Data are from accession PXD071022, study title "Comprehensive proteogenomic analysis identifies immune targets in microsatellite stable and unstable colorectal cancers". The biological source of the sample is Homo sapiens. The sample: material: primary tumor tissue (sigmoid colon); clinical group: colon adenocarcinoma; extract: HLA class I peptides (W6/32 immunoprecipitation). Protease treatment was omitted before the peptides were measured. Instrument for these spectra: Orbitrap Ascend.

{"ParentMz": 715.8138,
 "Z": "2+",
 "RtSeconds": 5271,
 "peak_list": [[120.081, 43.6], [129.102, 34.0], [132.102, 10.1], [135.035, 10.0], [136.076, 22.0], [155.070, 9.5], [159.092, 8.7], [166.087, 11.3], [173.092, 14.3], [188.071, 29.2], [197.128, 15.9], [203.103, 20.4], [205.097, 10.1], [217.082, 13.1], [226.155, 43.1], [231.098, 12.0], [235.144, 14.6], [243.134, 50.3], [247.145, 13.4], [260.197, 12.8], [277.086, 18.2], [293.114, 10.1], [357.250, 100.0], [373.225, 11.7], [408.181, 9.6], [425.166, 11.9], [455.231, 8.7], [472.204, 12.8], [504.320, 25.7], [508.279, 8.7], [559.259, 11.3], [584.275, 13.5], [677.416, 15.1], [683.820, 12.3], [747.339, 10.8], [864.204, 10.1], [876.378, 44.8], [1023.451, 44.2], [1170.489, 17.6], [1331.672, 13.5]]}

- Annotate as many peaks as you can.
  120.081 (imm(F)), 132.102 (y1), 136.076 (imm(Y)), 243.134 (y2-H2O), 408.181 (y3), 455.231 (b3), 584.275 (b4), 683.820 (parent-CH4SO^2+), 747.339 (b5), 876.378 (b6), 1023.451 (b7), 1170.489 (b8)

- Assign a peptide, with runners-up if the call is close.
  KYYEYEFM[+15.9949]EL
How sure: 0.99

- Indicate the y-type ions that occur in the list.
  y1 and y3.

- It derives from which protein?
  Probable phospholipid-transporting ATPase IIA (ATP9A, O75110), residues 739 to 748.

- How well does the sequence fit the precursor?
  m/z calculated: 715.8129. Resulting error: +1.3 ppm.